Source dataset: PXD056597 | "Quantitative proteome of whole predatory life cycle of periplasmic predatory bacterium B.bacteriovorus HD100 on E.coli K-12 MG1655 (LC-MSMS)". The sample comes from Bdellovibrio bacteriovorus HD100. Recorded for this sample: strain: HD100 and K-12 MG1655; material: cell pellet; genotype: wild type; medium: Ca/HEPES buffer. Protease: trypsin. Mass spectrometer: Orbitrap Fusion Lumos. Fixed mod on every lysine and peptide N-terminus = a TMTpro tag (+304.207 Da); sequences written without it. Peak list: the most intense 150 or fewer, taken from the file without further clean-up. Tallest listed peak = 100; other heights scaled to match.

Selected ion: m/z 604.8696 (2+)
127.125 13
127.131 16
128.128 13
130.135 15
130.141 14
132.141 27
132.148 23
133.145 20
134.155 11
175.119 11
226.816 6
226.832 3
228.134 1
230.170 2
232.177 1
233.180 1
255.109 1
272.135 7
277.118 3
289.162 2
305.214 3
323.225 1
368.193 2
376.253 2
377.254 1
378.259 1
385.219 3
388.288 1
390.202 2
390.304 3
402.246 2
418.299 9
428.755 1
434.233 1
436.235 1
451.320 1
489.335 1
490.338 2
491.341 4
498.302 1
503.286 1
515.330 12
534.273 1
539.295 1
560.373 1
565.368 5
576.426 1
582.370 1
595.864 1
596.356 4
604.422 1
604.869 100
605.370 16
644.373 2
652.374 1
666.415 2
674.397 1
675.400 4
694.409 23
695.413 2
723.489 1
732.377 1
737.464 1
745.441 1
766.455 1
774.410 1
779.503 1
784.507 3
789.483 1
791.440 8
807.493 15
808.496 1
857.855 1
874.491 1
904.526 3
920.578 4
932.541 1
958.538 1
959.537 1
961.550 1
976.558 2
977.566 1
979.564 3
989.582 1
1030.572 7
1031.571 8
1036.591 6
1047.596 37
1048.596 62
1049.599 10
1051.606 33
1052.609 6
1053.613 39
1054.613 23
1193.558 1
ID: LFEILNR 99%
Calculated mass: 1207.7249 Da
Mass error: -0.2 ppm
Source protein: Cyclic nucleotide-binding domain-containing protein (Bd3374, Q6MI06)
Location: 148-154
Taxon: Bdellovibrio bacteriovorus
Observed mass: 1207.725 Da
Annotated peaks:
  175.119 y1
  289.162 y2
  402.246 y3
  515.330 y4
  644.373 y5
  791.440 y6
  418.299 b1
  565.368 b2
  694.409 b3
  807.493 b4
  920.578 b5
  272.135 y2-NH3
  385.219 y3-NH3
  498.302 y4-NH3
  774.410 y6-NH3
  789.483 b4-H2O
  390.304 a1
  666.415 a3
  779.503 a4
  595.864 parent-H2O 2+
  596.356 parent-NH3 2+
  604.869 parent 2+
  390.202 internal FEI
  503.286 internal FEIL
  305.214 tag ion
  127.125 reporter
  127.131 reporter
  128.128 reporter
  130.135 reporter
  130.141 reporter
  132.141 reporter
  132.148 reporter
  133.145 reporter
  134.155 reporter
  605.370 parent 2+ isotope
  695.413 b3 isotope
  808.496 b4 isotope